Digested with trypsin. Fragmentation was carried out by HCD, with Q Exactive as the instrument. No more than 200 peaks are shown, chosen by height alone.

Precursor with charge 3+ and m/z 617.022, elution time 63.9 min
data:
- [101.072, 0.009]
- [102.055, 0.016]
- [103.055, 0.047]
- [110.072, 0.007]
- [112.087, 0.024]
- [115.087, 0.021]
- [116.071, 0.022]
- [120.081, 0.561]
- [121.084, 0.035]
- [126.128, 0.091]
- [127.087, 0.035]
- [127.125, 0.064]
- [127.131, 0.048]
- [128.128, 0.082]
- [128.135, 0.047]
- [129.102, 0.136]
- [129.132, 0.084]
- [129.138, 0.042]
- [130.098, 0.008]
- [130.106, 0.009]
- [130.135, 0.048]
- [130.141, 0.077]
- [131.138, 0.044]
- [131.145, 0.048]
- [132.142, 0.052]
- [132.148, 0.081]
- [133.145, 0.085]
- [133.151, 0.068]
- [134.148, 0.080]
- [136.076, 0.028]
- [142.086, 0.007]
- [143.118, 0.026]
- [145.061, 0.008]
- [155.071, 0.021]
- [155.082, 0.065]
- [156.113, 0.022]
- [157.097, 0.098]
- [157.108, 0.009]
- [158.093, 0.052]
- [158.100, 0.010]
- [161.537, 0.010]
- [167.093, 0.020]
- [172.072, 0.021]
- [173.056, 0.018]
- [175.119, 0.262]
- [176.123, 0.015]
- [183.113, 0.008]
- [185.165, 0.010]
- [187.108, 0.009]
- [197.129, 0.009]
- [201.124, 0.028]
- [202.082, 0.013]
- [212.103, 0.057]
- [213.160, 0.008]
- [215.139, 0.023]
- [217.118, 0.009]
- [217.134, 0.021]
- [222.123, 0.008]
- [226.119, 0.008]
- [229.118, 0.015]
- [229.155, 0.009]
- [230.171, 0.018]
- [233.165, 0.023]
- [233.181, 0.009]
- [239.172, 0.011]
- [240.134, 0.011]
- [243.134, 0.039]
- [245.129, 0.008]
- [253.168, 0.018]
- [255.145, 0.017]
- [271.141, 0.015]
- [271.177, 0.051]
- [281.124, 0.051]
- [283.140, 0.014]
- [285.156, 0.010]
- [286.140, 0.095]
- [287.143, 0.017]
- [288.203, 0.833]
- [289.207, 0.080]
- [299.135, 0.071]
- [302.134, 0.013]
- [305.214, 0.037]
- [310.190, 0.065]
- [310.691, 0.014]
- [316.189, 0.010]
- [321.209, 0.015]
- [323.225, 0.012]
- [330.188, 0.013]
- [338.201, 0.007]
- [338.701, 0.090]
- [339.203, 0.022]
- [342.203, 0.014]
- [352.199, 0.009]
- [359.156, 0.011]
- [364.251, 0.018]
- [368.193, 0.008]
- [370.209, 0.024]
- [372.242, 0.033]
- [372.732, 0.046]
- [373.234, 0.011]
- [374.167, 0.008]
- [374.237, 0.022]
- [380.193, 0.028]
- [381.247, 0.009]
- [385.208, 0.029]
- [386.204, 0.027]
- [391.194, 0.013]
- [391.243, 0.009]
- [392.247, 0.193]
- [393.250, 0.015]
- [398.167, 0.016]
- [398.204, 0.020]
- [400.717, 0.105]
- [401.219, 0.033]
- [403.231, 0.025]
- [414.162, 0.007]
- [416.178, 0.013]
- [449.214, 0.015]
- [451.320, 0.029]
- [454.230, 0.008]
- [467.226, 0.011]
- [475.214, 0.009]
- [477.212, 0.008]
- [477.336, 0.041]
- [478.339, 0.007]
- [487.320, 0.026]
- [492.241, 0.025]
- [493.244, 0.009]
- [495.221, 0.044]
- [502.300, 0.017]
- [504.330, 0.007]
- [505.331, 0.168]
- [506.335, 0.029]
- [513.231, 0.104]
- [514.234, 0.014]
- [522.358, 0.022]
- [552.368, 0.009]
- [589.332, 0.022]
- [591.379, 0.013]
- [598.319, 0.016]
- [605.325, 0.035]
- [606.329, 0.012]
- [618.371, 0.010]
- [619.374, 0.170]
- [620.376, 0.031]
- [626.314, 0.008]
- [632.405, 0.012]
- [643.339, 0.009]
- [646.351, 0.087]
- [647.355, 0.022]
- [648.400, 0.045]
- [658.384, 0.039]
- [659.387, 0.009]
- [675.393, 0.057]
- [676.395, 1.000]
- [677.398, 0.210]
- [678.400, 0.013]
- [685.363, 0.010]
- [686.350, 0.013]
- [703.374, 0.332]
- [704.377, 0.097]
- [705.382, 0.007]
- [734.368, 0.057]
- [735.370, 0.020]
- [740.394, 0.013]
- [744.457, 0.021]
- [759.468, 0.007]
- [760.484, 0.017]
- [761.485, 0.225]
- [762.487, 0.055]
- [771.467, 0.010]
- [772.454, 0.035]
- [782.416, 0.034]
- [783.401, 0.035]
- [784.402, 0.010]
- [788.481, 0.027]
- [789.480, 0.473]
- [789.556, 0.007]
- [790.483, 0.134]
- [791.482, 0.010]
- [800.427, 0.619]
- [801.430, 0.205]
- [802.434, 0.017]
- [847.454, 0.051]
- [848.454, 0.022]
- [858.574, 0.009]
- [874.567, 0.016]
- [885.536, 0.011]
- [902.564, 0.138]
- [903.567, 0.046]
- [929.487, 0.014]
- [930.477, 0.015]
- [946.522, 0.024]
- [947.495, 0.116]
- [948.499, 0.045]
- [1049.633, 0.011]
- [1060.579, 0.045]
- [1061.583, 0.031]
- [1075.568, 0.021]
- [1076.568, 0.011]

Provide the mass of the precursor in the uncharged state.
It comes to 1848.044 Da, via (m/z − 1.00728) × 3.

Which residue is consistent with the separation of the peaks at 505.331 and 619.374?
The gap comes to 114.043. The residue that fits is asparagine (N), residue mass 114.043.

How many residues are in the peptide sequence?
15 residues long.

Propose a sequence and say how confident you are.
{"(tmtpro)-SINGILFPGGSVDLR": "99%"}

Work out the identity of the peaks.
112.087 is imm. R-NH3 | 120.081 is imm. F | 121.084 is imm. F 13C | 126.128 is reporter ion | 127.087 is internal PG-CO | 127.125 is reporter ion | 127.131 is reporter ion | 128.128 is reporter ion | 128.135 is reporter ion | 129.132 is reporter ion | 129.138 is reporter ion | 130.135 is reporter ion | 130.141 is reporter ion | 131.138 is reporter ion | 131.145 is reporter ion | 132.142 is reporter ion | 132.148 is reporter ion | 133.145 is reporter ion | 133.151 is reporter ion | 134.148 is reporter ion | 145.061 is internal GS | 155.082 is internal PG | 157.108 is y1-H2O | 158.093 is y1-NH3 | 172.072 is internal NG | 175.119 is y1 | 176.123 is y1 13C | 187.108 is internal SV | 201.124 is internal DL-CO | 202.082 is internal GGS | 212.103 is internal PGG | 217.134 is internal FP-CO | 229.118 is internal DL | 245.129 is internal FP | 271.177 is y2-NH3 | 285.156 is internal ING | 288.203 is y2 | 289.207 is y2 13C | 299.135 is internal PGGS | 302.134 is internal SVD | 305.214 is intact tag | 359.156 is internal GSVD | 364.251 is a1 | 386.204 is y3-NH3 | 392.247 is b1 | 393.250 is b1 13C | 398.204 is internal PGGSV | 400.717 is y8++ | 401.219 is y8++ 13C | 403.231 is y3 | 477.336 is a2 | 478.339 is a2 13C | 487.320 is b2-H2O | 502.300 is y4 | 505.331 is b2 | 506.335 is b2 13C | 513.231 is internal PGGSVD | 514.234 is internal PGGSVD 13C | 589.332 is y5 | 591.379 is a3 | 619.374 is b3 | 620.376 is b3 13C | 646.351 is y6 | 647.355 is y6 13C | 648.400 is a4 | 658.384 is b4-H2O | 659.387 is b4-H2O 13C | 676.395 is b4 | 677.398 is b4 13C | 678.400 is b4 13C2 | 685.363 is y7-H2O | 686.350 is y7-NH3 | 703.374 is y7 | 704.377 is y7 13C | 705.382 is y7 13C2 | 761.485 is a5 | 762.487 is a5 13C | 771.467 is b5-H2O | 772.454 is b5-NH3 | 782.416 is y8-H2O | 783.401 is y8-NH3 | 784.402 is y8-NH3 13C | 789.480 is b5 | 790.483 is b5 13C | 791.482 is b5 13C2 | 800.427 is y8 | 801.430 is y8 13C | 802.434 is y8 13C2 | 874.567 is a6 | 885.536 is b6-NH3 | 902.564 is b6 | 903.567 is b6 13C | 929.487 is y9-H2O | 930.477 is y9-NH3 | 947.495 is y9 | 948.499 is y9 13C | 1049.633 is b7 | 1060.579 is y10 | 1061.583 is y10 13C

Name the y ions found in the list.
y1, y2, y3, y4, y5, y6, y7, y8, y9 and y10.

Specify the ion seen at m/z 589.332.
mz=589.332; ion=y5; description=the last 5 residues (SVDLR), charge 1+

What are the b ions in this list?
b1, b2, b3, b4, b5, b6 and b7.

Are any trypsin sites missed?
No site was missed.